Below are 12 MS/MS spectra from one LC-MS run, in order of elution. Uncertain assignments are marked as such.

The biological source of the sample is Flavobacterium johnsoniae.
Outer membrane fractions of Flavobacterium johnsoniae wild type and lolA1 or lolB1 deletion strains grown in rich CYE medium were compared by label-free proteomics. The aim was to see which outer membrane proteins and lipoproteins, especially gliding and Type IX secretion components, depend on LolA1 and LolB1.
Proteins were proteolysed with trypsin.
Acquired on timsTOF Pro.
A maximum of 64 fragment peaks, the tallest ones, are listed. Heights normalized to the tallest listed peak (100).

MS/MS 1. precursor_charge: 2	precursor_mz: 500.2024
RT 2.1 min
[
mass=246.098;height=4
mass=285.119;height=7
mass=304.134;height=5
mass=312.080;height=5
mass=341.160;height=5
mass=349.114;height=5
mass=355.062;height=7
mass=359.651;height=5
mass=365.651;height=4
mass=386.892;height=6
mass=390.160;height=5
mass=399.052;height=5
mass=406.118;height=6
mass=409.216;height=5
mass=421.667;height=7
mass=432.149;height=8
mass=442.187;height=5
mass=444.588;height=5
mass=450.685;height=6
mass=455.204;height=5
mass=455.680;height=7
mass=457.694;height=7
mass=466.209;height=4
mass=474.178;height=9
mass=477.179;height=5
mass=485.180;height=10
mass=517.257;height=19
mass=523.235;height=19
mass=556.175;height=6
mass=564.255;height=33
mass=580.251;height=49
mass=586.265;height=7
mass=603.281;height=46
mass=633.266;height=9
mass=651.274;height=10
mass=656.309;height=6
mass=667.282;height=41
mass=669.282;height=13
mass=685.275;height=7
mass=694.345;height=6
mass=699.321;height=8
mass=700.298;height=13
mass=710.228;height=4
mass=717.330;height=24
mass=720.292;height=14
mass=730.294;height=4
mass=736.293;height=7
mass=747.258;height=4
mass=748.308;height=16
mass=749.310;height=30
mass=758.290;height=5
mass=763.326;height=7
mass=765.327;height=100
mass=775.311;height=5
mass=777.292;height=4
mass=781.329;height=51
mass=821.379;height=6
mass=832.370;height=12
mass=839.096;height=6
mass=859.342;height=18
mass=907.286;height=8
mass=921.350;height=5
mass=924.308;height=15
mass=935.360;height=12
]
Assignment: SMNSGGGSM[Oxidation]R (very high)
Fragment ions:
466.209  y4
477.179  b5
523.235  y5
580.251  y6
667.282  y7
717.330  y8-CH4SO
763.326  y8-H2O
781.329  y8

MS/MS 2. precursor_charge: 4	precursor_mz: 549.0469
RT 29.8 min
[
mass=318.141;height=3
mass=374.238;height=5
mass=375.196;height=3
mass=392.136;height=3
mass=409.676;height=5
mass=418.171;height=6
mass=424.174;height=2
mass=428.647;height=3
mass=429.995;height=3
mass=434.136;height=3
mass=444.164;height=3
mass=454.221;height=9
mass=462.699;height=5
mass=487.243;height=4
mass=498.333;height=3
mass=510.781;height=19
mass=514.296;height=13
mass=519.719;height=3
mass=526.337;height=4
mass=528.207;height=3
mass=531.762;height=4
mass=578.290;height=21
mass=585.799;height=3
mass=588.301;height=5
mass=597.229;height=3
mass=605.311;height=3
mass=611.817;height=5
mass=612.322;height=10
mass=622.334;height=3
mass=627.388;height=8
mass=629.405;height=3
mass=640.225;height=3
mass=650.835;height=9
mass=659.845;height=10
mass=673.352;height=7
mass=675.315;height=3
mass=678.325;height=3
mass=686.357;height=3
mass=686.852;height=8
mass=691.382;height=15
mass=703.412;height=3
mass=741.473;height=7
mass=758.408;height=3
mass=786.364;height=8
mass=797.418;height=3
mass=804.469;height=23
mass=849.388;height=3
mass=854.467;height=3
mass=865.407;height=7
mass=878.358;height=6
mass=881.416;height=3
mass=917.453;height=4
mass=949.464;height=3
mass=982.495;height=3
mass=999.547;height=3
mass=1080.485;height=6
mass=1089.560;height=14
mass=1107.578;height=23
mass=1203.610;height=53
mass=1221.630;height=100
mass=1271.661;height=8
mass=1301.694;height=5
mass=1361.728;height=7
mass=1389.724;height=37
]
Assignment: KLGQVVEHESNPAILGM[Oxidation]INK (high)
Fragment ions:
374.238  y3
510.781  b9²⁺
526.337  b5
578.290  y5
627.388  y6-CH4SO
650.835  b12-H2O²⁺
659.845  b12²⁺
686.357  b13-H2O²⁺
686.852  b13-NH3²⁺
691.382  y6
804.469  y7
1089.560  b10-H2O
1107.578  b10
1203.610  b11-H2O
1221.630  b11
1361.728  a13
1389.724  b13

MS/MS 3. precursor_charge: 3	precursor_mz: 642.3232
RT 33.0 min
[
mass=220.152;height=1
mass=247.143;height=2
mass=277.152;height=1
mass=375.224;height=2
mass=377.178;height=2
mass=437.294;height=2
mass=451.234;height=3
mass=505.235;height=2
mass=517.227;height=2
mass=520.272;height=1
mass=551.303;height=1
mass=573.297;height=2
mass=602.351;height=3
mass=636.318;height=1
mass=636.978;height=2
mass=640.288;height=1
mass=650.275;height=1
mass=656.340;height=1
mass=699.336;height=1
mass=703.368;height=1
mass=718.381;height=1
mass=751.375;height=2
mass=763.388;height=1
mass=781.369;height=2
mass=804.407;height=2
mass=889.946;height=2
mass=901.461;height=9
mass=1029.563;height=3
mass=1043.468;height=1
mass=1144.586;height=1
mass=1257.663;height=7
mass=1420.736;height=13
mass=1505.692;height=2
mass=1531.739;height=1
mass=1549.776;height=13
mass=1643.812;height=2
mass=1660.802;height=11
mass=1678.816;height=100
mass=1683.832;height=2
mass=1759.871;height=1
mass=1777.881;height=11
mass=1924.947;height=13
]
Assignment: FVEEYLDKPSDNLVEK (very high)
Fragment ions:
247.143  b2
277.152  YL internal
375.224  y3
451.234  y8²⁺
505.235  b4
602.351  y5
636.318  parent-H2O³⁺
650.275  b5-H2O
781.369  b6
804.407  y7
901.461  y8
1029.563  y9
1144.586  y10
1257.663  y11
1420.736  y12
1549.776  y13
1660.802  y14-H2O
1678.816  y14
1759.871  y15-H2O
1777.881  y15
1924.947  parent

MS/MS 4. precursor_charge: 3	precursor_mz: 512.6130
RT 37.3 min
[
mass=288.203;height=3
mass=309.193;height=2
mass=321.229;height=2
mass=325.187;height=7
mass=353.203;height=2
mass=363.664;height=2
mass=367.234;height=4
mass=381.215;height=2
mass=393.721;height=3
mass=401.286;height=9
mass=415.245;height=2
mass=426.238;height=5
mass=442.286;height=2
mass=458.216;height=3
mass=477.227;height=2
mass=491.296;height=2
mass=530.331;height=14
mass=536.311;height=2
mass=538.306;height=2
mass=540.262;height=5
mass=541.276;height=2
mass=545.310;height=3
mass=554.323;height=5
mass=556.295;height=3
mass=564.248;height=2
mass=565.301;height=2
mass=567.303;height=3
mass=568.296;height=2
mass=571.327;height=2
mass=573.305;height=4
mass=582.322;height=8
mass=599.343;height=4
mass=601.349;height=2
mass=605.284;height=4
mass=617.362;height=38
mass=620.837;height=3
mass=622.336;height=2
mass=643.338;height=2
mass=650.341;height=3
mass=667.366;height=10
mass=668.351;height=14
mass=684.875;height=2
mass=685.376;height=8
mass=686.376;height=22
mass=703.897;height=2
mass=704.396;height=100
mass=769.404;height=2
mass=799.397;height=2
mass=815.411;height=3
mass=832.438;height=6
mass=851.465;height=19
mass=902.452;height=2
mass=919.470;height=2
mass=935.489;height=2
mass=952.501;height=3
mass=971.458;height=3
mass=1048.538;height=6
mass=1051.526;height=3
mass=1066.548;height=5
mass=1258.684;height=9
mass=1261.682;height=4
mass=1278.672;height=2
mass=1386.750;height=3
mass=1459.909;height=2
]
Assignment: MKPINTFSSELLR (very high)
Fragment ions:
288.203  y2
325.187  PIN internal
401.286  y3
426.238  y7²⁺
530.331  y4
567.303  b5-NH3
573.305  PINTF internal
599.343  y5-H2O
617.362  y5
667.366  b6-H2O
668.351  b6-NH3
685.376  b6
686.376  y6-H2O
704.396  y6
815.411  b7-NH3
832.438  b7
851.465  y7
902.452  b8-NH3
919.470  b8
935.489  y8-NH3
952.501  y8
1048.538  y9-H2O
1066.548  y9
1258.684  y11-H2O
1386.750  y12-H2O

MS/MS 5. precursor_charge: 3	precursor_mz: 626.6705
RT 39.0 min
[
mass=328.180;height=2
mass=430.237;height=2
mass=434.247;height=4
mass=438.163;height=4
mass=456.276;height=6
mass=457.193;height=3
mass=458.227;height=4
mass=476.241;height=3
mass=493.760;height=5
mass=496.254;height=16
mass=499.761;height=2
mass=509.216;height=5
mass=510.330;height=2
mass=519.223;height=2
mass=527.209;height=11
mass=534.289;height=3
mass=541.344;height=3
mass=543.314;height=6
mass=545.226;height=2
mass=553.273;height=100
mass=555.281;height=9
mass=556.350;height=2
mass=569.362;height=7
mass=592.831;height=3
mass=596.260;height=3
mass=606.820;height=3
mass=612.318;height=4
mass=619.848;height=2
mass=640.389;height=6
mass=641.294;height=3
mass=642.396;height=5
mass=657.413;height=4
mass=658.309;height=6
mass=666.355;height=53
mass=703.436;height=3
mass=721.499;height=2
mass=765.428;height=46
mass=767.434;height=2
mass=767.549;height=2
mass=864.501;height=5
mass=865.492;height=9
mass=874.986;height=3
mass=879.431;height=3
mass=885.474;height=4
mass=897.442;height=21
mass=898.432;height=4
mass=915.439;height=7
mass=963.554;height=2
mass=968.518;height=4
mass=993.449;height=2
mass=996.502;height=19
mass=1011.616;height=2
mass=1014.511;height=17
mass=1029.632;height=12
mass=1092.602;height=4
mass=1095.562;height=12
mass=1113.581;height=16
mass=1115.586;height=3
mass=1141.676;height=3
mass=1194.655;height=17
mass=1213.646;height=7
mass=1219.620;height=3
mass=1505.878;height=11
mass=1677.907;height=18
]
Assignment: EAGDTALKEVVVIGYGTR (very high)
Fragment ions:
458.227  b9²⁺
496.254  y4
527.209  b6-H2O
545.226  b6
553.273  y5
606.820  b12²⁺
658.309  b7
666.355  y6
765.428  y7
864.501  y8
874.986  y17²⁺
897.442  b9-H2O
898.432  b9-NH3
915.439  b9
963.554  y9
996.502  b10-H2O
1014.511  b10
1092.602  y10
1095.562  b11-H2O
1113.581  b11
1194.655  b12-H2O
1505.878  y14
1677.907  y16

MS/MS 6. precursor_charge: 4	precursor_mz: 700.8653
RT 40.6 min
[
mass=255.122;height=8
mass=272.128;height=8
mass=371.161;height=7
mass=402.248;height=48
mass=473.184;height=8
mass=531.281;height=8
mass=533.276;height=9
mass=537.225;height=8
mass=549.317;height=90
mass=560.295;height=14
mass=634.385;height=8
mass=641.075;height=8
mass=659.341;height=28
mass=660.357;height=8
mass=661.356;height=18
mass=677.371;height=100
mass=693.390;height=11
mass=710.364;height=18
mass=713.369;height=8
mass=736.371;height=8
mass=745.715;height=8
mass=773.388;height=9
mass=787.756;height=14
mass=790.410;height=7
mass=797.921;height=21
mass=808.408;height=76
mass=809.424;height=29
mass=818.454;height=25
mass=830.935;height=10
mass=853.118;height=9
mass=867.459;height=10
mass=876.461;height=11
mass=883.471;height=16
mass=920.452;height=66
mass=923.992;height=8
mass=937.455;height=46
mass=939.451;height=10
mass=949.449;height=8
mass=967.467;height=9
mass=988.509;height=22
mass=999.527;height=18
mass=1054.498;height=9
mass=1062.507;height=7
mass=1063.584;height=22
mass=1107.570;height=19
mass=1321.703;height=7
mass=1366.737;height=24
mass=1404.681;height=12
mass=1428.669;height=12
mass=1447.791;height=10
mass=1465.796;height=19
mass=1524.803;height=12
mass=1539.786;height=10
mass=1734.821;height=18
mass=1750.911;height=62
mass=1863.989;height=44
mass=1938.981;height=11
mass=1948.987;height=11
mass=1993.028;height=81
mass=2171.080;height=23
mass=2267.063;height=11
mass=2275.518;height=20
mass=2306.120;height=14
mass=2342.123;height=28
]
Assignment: NNPDLRPIKTNTTEVGLEMQFLNR (high)
Fragment ions:
402.248  y3
537.225  b5-NH3
549.317  y4
659.341  y11-H2O²⁺
660.357  y5-NH3
677.371  y5
710.364  b6
797.921  b14²⁺
808.408  y6
867.459  b16-NH3²⁺
923.992  b17-NH3²⁺
937.455  y7
988.509  b18-NH3²⁺
1107.570  y9
1447.791  b13-H2O
1465.796  b13
1734.821  y15-H2O
1750.911  b16
1863.989  b17
1993.028  b18

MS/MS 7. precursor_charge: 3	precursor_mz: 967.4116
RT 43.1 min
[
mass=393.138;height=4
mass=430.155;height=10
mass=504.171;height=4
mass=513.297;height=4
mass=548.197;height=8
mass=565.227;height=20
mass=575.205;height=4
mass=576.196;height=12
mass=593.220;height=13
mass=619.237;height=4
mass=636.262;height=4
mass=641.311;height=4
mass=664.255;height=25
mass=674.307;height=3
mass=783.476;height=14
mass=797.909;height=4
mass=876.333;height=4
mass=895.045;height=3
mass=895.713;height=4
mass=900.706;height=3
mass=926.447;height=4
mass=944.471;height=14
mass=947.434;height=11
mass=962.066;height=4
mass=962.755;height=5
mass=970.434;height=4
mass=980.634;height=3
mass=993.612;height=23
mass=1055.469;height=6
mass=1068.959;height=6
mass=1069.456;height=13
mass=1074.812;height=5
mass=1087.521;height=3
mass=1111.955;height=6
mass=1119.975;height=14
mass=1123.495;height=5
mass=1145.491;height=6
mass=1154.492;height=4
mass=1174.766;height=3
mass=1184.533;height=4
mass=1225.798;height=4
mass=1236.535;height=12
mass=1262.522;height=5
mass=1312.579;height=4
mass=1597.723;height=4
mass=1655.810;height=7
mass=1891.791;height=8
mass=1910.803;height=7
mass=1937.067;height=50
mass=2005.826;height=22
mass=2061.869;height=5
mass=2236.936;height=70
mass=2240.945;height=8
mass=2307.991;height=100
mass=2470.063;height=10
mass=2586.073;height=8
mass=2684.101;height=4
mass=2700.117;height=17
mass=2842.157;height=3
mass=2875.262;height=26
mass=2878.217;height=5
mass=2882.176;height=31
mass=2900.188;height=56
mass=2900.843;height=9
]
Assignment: AENDYATEDFM[Oxidation]MWYVAEQREEEK (moderate); alternatively AENDYATEDFMM[Oxidation]WYVAEQREEEK (very low)
Fragment ions, assuming the first:
393.138  NDY internal
430.155  b4
565.227  a5
575.205  b5-H2O
576.196  b5-NH3
593.220  b5
636.262  a6
664.255  b6
876.333  b8-H2O
900.706  y21³⁺
947.434  y7
1145.491  y18-H2O²⁺
1154.492  y18²⁺
1597.723  y12
2236.936  y17
2307.991  y18
2586.073  y20
2700.117  y21
2900.188  parent

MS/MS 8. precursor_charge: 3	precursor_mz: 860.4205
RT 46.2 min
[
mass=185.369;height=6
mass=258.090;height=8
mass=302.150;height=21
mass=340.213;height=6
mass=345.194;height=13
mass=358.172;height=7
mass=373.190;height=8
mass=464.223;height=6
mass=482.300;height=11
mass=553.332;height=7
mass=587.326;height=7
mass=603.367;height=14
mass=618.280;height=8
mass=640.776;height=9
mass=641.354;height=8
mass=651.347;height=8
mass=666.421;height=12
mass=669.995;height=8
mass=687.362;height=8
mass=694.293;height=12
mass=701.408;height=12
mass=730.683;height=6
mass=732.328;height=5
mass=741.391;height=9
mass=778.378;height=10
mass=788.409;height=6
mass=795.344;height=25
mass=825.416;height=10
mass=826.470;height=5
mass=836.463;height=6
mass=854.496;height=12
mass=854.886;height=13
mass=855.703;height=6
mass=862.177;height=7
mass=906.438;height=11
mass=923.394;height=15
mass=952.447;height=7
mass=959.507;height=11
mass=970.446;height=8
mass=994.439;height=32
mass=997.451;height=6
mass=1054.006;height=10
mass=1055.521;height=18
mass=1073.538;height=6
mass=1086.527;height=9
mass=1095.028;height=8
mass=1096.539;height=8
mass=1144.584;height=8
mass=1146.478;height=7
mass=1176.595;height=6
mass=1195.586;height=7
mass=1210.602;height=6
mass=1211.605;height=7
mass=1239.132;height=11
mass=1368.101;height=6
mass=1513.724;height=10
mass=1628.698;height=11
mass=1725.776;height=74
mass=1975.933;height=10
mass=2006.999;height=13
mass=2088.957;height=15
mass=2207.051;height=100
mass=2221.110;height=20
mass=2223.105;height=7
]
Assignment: GMLAPGITLPGSFGQSAAQTNSGNM[Oxidation]R (high)
Fragment ions:
302.150  b3
345.194  a4
358.172  QSAA internal
373.190  b4
482.300  PGITL internal
640.776  y12²⁺
694.293  y6
741.391  b8
795.344  y7
836.463  b9-H2O
854.496  b9
854.886  y17-NH3²⁺
923.394  y8
970.446  y19²⁺
994.439  y9
1055.521  y21²⁺
1095.028  y22-H2O²⁺
1628.698  y16
1725.776  y17
2207.051  y22

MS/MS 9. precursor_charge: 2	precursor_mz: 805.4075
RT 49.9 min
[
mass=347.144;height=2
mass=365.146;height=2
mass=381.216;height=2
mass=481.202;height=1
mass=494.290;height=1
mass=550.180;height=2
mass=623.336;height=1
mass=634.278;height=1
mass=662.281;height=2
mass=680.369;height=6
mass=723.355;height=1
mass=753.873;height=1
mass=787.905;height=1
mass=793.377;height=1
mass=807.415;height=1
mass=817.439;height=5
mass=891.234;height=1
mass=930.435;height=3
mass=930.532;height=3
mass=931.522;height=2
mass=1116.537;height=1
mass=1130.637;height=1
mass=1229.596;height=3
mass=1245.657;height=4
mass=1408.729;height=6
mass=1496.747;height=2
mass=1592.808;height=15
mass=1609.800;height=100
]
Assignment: NSYDSLIHWISFK (very high)
Fragment ions:
365.146  b3
381.216  y3
494.290  y4
550.180  b5-NH3
623.336  y10²⁺
662.281  b6-H2O
680.369  y5
723.355  b12-H2O²⁺
793.377  b7
817.439  y6
930.435  b8
930.532  y7
1130.637  y9
1229.596  b10
1245.657  y10
1408.729  y11
1609.800  parent

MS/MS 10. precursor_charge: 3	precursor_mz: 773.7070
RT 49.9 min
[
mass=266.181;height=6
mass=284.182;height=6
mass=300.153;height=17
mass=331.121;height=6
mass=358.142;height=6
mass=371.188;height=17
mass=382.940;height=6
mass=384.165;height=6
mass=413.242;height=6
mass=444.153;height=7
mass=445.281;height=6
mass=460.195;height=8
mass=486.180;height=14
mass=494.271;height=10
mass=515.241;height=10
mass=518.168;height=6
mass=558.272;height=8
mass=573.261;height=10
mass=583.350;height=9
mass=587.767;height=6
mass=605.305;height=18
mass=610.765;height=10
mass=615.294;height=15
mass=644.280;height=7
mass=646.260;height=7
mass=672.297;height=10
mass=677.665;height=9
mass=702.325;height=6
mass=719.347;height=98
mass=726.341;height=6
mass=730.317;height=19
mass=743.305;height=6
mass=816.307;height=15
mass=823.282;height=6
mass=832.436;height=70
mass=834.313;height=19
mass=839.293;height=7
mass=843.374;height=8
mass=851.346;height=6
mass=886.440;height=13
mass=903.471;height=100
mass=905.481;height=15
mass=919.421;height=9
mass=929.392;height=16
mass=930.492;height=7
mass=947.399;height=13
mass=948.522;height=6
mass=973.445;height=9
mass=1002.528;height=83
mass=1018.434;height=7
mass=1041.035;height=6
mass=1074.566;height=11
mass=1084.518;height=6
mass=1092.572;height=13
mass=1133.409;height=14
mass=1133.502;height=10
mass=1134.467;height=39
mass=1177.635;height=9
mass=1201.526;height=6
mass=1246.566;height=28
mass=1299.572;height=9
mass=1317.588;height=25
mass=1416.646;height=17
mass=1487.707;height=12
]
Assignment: SGETEDNTIADLAVALNC[Carbamidomethyl]GQIK (high)
Fragment ions:
413.242  IADL internal
445.281  y4
486.180  b5-H2O
605.305  y5
702.325  y6-NH3
719.347  y6
816.307  b8-H2O
832.436  y7
834.313  b8
886.440  y8-NH3
903.471  y8
929.392  b9-H2O
947.399  b9
1002.528  y9
1018.434  b10
1246.566  b12
1299.572  b13-H2O
1317.588  b13
1416.646  b14
1487.707  b15

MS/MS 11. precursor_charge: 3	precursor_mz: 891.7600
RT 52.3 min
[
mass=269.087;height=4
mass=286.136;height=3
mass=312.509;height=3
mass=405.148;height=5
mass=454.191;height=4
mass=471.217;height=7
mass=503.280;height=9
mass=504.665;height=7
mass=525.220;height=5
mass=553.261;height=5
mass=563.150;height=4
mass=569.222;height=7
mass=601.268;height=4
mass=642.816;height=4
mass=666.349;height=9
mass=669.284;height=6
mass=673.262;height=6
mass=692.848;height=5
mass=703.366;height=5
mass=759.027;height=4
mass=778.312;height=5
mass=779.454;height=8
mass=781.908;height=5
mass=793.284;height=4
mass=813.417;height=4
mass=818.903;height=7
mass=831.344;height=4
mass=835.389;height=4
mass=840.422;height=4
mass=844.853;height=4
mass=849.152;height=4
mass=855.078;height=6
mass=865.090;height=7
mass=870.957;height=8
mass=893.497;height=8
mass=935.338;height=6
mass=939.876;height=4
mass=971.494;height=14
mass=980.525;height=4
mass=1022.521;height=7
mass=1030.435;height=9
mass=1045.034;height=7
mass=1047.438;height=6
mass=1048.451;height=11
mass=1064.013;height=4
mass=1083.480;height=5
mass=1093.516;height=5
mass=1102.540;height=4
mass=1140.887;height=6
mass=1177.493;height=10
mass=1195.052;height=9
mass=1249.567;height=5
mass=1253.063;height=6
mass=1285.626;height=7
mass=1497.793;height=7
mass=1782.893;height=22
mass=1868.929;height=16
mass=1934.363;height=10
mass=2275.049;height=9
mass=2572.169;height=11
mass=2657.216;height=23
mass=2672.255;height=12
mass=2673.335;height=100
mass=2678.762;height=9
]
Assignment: LGDNADMAM[Oxidation]IELVDFNELYNGGKK (low); alternatively LGDNADM[Oxidation]AMIELVDFNELYNGGKK (low)
Fragment ions, assuming the first:
286.136  b3
454.191  b5-NH3
471.217  b5
569.222  b6-NH3
642.816  y11²⁺
666.349  y6
779.454  y7
813.417  y14²⁺
1022.521  y9
1030.435  b10-H2O
1048.451  b10
1093.516  y19-NH3²⁺
1177.493  b11
1868.929  y16-NH3

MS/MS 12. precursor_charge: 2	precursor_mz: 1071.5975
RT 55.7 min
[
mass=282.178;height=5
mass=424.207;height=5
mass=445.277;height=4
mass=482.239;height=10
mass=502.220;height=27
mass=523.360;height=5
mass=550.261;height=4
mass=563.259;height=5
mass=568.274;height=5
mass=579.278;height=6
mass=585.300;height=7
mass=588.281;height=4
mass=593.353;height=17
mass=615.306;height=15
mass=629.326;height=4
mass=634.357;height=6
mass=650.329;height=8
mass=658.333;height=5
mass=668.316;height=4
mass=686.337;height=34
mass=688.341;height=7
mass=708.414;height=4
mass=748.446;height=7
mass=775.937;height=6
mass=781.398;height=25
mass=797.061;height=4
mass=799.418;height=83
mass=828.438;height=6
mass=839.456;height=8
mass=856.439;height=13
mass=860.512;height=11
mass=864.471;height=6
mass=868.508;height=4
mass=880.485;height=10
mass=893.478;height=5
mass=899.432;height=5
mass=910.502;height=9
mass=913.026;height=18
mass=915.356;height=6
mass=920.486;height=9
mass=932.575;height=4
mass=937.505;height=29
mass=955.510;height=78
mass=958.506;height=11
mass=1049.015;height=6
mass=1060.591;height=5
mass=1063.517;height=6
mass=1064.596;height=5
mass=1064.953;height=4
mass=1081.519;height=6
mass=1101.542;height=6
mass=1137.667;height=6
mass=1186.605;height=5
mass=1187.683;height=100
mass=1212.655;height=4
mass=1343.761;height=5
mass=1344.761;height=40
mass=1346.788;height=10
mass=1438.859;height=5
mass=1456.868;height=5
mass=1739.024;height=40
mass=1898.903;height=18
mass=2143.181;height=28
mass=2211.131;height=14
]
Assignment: STESPLAIGVPGTIAGVFAVQK (high)
Fragment ions:
445.277  y4
502.220  b5
615.306  b6
668.316  b7-H2O
686.337  b7
748.446  y7
781.398  b8-H2O
799.418  b8
856.439  b9
860.512  y18-H2O²⁺
913.026  y19²⁺
932.575  y9
937.505  b10-H2O
955.510  b10
1187.683  y12
1343.761  y14
1438.859  y15-H2O
1456.868  y15